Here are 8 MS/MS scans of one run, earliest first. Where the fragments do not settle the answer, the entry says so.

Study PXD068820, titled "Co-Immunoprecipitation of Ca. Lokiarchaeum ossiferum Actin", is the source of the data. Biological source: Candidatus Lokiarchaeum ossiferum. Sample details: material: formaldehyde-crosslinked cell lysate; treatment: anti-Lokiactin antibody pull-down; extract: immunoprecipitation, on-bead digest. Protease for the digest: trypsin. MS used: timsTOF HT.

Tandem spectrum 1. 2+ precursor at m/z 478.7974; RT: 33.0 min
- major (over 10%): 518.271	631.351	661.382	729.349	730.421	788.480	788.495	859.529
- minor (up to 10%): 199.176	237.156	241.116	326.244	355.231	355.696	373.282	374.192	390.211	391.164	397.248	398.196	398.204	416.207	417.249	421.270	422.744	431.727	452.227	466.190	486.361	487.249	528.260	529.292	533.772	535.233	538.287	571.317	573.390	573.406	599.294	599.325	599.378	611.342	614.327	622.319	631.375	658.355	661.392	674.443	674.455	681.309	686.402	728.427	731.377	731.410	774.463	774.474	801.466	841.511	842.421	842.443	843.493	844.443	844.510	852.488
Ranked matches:
1. IIVIGATNR (firm)
Formula: C42H77N13O12 | Intensity explained: 43% | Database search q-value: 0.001 | Taxon: Candidatus Lokiarchaeum
Assigned peaks: b3 = 326.244 | y3 = 390.211 | y5 = 518.271 | y6-NH3 = 614.327 | y6 = 631.351 | y7 = 730.421 | y8 = 843.493

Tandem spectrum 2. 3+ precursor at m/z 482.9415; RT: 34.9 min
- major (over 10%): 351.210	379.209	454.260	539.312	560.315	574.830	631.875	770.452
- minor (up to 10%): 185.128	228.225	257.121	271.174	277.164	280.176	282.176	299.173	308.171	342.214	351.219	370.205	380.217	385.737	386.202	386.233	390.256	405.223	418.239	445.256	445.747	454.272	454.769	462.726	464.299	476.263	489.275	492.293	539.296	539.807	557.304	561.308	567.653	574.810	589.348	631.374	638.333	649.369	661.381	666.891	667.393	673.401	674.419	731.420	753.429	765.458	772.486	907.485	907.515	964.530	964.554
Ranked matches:
1. GGAIAIGHPLAASGVR (firm)
Formula: C63H107N21O18 | Intensity explained: 78% | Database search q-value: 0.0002 | Taxon: Candidatus Lokiarchaeum
Assigned peaks: internal AI = 185.128 | b4 = 299.173 | internal IGH = 308.171 | a5 = 342.214 | b5 = 370.205 | internal AIGH = 379.209 | y8 2+ = 385.737 | internal IGHP = 405.223 | y4 = 418.239 | y9-H2O 2+ = 445.256 | y9-NH3 2+ = 445.747 | y9 2+ = 454.260 | y5 = 489.275 | y11 2+ = 539.312 | y6 = 560.315 | y12 2+ = 574.830 | y13 2+ = 631.374 | y13 2+ iso1 = 631.875 | y14 2+ = 666.891 | y7 = 673.401 | y8-NH3 = 753.429 | y8 = 770.452 | y9 = 907.515 | y10 = 964.530

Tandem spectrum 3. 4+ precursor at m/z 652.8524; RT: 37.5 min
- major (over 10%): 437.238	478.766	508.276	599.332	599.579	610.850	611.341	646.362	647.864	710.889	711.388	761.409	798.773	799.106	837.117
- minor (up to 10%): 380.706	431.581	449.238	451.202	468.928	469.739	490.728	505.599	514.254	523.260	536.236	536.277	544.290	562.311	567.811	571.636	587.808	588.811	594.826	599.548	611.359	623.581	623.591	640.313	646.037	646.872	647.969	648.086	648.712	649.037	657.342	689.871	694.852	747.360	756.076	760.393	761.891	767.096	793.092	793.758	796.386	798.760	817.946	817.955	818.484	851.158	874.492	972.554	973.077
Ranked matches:
1. VDPSEHPVLLTEAPLNPRPNREK (good)
Formula: C114H186N34O36 | Intensity explained: 50% | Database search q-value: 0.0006 | Taxon: Candidatus Lokiarchaeum
Assigned peaks: b10 2+ = 544.290 | y9 2+ = 562.311 | b11 2+ = 594.826 | y21 4+ = 599.332 | y21 4+ iso1 = 599.579 | y10 2+ = 610.850 | y11 2+ = 646.362 | y17 3+ = 648.712 | b13 2+ = 694.852 | y12 2+ = 710.889 | y13 2+ = 761.409 | y21 3+ = 798.773 | y21 3+ iso1 = 799.106 | y14 2+ = 817.955 | y22 3+ = 837.117 | y15 2+ = 874.492 | y17 2+ = 972.554

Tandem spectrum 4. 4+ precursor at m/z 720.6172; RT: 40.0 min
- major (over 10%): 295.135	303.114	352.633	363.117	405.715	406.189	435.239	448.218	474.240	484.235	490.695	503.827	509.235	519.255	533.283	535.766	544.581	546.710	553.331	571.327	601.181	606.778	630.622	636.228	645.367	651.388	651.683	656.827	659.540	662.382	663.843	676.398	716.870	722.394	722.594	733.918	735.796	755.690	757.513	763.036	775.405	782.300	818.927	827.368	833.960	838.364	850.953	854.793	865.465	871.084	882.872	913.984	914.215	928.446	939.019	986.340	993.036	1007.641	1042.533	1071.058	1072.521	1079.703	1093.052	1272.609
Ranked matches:
1. KGEHDAVSAASC(+57.02)TTNC(+57.02)LAPVVSVLHKK (tentative)
Assigned peaks: b9 2+ = 448.218 | y9 2+ = 503.827 | y15 2+ = 833.960 | y16 2+ = 913.984 | y18 2+ = 993.036

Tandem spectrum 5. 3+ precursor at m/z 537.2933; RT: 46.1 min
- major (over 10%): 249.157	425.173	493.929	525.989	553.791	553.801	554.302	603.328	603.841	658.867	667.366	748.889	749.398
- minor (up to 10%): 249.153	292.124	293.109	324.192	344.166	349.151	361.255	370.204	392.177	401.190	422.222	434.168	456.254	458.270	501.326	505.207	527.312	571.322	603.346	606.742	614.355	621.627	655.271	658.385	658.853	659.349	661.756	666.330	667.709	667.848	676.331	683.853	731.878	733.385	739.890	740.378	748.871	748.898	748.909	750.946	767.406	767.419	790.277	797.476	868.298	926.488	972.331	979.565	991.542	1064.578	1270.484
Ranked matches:
1. LYQVEYALEAVRR (good)
Formula: C73H116N20O21 | Intensity explained: 27% | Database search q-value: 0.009 | Taxon: Candidatus Lokiarchaeum
Assigned peaks: a2 = 249.157 | internal EAVR = 456.254 | y4 = 501.326 | y9 2+ = 553.801 | y11-NH3 2+ = 658.853 | y11-NH3 2+ iso1 = 659.349 | y11 2+ = 667.366 | y12-H2O 2+ = 739.890 | y12-NH3 2+ = 740.378 | y12 2+ = 748.898

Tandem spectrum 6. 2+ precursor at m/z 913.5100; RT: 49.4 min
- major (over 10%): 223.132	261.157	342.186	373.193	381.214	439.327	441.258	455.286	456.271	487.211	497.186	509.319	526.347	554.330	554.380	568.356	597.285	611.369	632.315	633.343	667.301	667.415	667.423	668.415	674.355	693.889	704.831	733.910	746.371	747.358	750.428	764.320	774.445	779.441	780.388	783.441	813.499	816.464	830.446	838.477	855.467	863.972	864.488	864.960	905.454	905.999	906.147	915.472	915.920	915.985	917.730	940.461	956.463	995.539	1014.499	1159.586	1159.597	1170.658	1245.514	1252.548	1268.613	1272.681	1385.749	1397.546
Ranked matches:
1. VPMILIGNKIDLEENK (firm)
Formula: C81H140N20O25S | Intensity explained: 29% | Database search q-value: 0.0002 | Taxon: Candidatus Lokiarchaeum
Assigned peaks: y2 = 261.157 | internal PMI = 342.186 | b4 = 441.258 | a5 = 526.347 | b5 = 554.330 | internal PMILI = 568.356 | y5 = 632.315 | b6 = 667.423 | y6 = 747.358 | b14 2+ = 783.441 | b8 = 838.477 | y15-NH3 2+ = 855.467 | y15 2+ = 863.972 | y10 = 1159.597 | y11 = 1272.681 | y12 = 1385.749

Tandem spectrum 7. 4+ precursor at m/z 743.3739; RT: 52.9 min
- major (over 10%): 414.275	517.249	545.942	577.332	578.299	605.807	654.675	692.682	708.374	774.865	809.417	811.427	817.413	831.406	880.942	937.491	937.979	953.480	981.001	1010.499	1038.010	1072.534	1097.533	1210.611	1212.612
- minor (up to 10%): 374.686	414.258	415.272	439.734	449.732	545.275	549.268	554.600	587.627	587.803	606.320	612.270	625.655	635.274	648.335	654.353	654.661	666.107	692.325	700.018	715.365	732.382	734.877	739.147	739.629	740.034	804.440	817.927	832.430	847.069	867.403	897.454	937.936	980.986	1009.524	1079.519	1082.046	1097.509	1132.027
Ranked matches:
1. AC(+57.02)DVDLRRDLYGNIVLSGGSTMYPGLK (good)
Formula: C128H208N36O41S2 | Intensity explained: 64% | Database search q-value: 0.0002 | Taxon: Candidatus Lokiarchaeum
Assigned peaks: y4 = 414.275 | y8-H2O 2+ = 439.734 | y11 2+ = 549.268 | b14 3+ = 554.600 | y5 = 577.332 | b15 3+ = 587.627 | y12 2+ = 605.807 | y6 = 708.374 | b13 2+ = 774.865 | y7 = 809.417 | b14 2+ = 831.406 | b15 2+ = 880.942 | b16 2+ = 937.491 | y9 = 953.480 | b17 2+ = 981.001 | b18 2+ = 1009.524 | y10 = 1010.499 | b19 2+ = 1038.010 | b20-H2O 2+ = 1072.534 | y11-H2O = 1079.519 | y11 = 1097.533 | y12 = 1210.611

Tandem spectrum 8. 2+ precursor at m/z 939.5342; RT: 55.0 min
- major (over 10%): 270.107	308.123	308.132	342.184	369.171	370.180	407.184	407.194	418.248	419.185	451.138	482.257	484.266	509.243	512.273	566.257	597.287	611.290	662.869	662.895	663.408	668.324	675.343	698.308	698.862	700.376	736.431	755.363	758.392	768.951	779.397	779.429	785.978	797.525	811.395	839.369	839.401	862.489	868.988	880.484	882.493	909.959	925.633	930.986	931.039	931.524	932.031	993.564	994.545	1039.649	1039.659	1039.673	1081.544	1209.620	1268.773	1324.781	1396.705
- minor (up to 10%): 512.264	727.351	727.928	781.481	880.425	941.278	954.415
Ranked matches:
1. SGYVFGDINKPLLLSVR (good)
Formula: C87H140N22O24 | Intensity explained: 30% | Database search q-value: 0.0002 | Taxon: Candidatus Lokiarchaeum
Assigned peaks: b3 = 308.123 | b4 = 407.194 | b6 = 611.290 | y12 2+ = 662.895 | y13-NH3 2+ = 727.928 | y13 2+ = 736.431 | y14 2+ = 785.978 | y7 = 797.525 | a8 = 811.395 | b8 = 839.401 | y8 = 925.633 | y9 = 1039.659 | b10 = 1081.544 | y12 = 1324.781